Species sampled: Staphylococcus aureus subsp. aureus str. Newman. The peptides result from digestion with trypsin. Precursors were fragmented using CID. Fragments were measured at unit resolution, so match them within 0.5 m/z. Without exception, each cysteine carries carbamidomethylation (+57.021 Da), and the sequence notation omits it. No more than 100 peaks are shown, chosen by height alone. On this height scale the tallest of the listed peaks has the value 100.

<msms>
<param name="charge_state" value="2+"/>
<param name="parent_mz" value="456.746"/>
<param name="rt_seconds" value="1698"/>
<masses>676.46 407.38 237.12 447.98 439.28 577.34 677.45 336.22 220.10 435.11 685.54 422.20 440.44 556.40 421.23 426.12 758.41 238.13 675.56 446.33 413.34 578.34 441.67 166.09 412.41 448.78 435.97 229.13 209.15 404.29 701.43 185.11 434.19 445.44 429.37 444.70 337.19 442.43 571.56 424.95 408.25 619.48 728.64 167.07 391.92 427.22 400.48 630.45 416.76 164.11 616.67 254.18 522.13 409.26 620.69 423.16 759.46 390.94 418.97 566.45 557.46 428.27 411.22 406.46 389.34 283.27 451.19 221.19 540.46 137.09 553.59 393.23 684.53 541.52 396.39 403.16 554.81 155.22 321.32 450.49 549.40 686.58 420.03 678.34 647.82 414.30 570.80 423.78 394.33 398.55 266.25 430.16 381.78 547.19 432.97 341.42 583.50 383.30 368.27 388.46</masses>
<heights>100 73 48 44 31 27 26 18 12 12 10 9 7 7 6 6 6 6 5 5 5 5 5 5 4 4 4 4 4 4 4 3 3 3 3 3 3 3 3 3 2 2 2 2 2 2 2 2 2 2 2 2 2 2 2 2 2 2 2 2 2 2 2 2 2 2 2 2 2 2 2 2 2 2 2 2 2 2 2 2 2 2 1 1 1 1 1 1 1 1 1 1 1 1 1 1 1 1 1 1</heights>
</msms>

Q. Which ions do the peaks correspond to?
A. 209.15 (a2); 220.10 (b2-17); 237.12 (b2); 336.22 (b3); 407.38 (y7^2); 439.28 (a4); 446.33 (y4); 447.98 (prec-18^2); 577.34 (y5); 578.34 (y5 iso1); 630.45 (b5); 676.46 (y6); 677.45 (y6 iso1); 701.43 (b6); 758.41 (b7); 759.46 (b7 iso1)

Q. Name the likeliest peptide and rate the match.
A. {"VHVMYAGK[Label:13C(6)15N(2)]": "firm"}

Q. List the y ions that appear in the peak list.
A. y4, y5, y6 and y7.

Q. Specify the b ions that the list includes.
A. b2, b3, b5, b6 and b7.

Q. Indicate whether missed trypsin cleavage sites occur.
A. It has none.

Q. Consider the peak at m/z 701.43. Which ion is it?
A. m/z 701.43 = b6; the first 6 residues (VHVMYA), charge 1+.